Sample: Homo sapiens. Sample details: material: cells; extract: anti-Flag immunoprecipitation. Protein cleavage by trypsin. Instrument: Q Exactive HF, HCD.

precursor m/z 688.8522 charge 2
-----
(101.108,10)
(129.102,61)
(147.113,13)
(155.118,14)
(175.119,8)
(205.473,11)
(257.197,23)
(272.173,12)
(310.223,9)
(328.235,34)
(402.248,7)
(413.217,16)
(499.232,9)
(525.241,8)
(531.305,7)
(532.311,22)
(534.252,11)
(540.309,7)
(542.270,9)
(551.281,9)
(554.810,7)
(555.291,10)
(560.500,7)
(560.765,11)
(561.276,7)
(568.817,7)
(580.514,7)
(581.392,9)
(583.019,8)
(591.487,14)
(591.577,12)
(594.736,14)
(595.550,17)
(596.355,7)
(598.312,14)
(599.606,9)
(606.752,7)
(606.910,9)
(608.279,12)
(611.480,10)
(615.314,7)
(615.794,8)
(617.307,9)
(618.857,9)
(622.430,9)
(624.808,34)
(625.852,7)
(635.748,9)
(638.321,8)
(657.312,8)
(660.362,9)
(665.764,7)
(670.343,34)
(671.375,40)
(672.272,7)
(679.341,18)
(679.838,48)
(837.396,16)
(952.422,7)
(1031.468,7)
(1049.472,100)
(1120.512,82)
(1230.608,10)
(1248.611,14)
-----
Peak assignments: 147.113 y1 +K, 837.396 y8, 952.422 y9 +D, 1049.472 y10 +P, 525.241 y10^2+, 1120.512 y11 +A, 560.765 y11^2+, 1248.611 y12 +K, 624.808 y12^2+, 257.197 b2 +KK, 328.235 b3 +A, 540.309 b5 +PD, 551.281 b11^2+, 1230.608 b12 +E, 129.102 y1-H2O, 1031.468 y10-H2O, 310.223 b3-H2O, 542.270 b11-H2O^2+, 101.108 a1
Peptide candidates:
#1 KKAPDTQSSASEK - high, 99%
Explained intensity: 46% | Measured neutral mass: 1375.690 Da